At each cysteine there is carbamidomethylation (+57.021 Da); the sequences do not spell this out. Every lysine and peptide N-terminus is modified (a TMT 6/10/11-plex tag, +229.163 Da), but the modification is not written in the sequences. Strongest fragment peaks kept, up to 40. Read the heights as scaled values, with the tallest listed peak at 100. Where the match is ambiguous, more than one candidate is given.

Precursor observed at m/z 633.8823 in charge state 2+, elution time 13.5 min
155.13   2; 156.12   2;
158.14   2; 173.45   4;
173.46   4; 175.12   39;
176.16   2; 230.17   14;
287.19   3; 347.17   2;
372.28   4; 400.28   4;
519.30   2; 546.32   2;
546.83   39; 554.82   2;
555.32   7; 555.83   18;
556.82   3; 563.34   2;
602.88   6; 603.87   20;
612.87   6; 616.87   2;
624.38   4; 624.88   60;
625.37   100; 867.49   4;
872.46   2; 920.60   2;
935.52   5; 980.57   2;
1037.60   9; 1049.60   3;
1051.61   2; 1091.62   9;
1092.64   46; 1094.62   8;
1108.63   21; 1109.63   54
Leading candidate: GIYKGDR
Certainty: highly likely
Not ruled out: none in contention
Modifications: only the fixed ones | Error: +0.2 ppm | Bond coverage: 5 of 6 | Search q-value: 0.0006 | From protein: Transmembrane emp24 domain-containing protein 2 (TMED2, Q15363) | Taxon: Homo sapiens
Fragment assignments:
* 175.12 = y(1)
* 230.17 = tag ion
* 287.19 = b(1)
* 347.17 = y(3)
* 372.28 = a(2)
* 400.28 = b(2)
* 546.83 = b(6)++
* 563.34 = b(3)
* 624.88 = precursor-H2O++
* 625.37 = precursor-NH3++
* 867.49 = y(5)
* 920.60 = b(4)
* 980.57 = y(6)
* 1092.64 = b(6)

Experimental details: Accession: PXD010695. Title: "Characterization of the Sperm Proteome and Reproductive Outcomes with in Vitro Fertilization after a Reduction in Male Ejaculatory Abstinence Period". Organism(s): Homo sapiens. Recorded for this sample: material: sperm from semen; clinical group: normal. Protein digestion was performed with trypsin. Fragmentation: HCD; instrument: Orbitrap Fusion.